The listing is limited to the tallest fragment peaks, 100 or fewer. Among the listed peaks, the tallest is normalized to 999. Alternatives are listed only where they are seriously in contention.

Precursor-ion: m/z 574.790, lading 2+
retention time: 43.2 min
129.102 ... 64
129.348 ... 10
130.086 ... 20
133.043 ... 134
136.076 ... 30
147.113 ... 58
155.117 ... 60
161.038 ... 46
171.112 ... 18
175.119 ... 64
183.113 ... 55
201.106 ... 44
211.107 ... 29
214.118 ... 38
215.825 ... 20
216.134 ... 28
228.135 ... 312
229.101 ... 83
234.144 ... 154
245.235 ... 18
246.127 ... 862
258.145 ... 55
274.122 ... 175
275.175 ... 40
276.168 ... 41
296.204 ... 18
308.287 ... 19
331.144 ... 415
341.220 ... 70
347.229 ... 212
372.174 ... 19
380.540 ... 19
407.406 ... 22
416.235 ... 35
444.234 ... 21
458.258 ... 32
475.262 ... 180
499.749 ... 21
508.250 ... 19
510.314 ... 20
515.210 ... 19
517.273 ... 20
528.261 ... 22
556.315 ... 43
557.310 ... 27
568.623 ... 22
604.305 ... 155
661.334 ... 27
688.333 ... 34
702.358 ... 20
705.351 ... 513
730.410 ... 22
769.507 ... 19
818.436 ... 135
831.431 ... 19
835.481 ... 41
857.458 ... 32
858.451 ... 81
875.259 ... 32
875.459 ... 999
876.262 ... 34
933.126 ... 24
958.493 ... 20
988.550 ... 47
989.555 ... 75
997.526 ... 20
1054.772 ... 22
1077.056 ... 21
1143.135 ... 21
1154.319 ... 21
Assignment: C[Carbamidomethyl]LGLTEAQTR, 0.99
Modified residues: carbamidomethylation on C1
Monoisotopic mass: 1147.5656 Da
Share of listed intensity explained: 61%
Cleavages seen: 8 of 9
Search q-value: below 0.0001
Measured neutral mass: 1147.565 Da
Assignments: 175.119 is y1 | 276.168 is y2 | 475.262 is y4 | 604.305 is y5 | 705.351 is y6 | 818.436 is y7 | 875.459 is y8 | 988.550 is y9 | 274.122 is b2 | 331.144 is b3 | 688.333 is y6-NH3 | 133.043 is a1 | 246.127 is a2 | 171.112 is int LG

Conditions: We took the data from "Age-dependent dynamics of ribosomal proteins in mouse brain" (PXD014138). The sample derives from Mus musculus. Ribosome-enriched fractions briefly run into 1D SDS gel, reduced (DTT), alkylated (iodoacetamide), in-gel trypsin digested; nano-LC on 500 mm x 75 µm C18 column (Ultimate 3000) with Orbitrap Fusion, DDA and DIA acquisition. Recorded for this sample: strain: CD-1 IGS. Proteins were digested with trypsin. Data were collected on Orbitrap Fusion.